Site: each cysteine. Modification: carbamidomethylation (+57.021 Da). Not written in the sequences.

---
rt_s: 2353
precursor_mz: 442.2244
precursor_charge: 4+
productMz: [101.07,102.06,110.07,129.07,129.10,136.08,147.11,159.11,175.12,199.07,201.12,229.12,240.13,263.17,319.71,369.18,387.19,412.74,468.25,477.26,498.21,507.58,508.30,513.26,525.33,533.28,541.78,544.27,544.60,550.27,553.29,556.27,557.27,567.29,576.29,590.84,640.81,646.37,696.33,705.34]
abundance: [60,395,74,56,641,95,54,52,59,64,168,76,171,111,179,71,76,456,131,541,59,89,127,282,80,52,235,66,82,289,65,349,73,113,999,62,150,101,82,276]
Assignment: EKVEEVICM[+15.9949]KEEVK (confidence 0.90)
Error: +2.7 ppm | Explained intensity: 42% | Bond coverage: 5 of 13 | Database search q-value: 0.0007
Assigned peaks: 147.11 (y(1) +K), 576.29 (y(9)^2), 640.81 (y(10)^2 +E), 705.34 (y(11)^2 +E), 696.33 (b(11)^2), 129.10 (y(1)-18), 567.29 (y(9)-18^2), 240.13 (b(2)-18), 102.06 (a(1)), 369.18 (int. KEE-18), 387.19 (int. KEE)

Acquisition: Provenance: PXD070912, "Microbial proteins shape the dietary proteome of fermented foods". Experimental condition: material: tempeh; extract: SDS lysate, S-Trap tryptic peptides. Proteolytic enzyme: trypsin. The mass spectrometer used was Orbitrap Exploris 480, with HCD as the fragmentation method.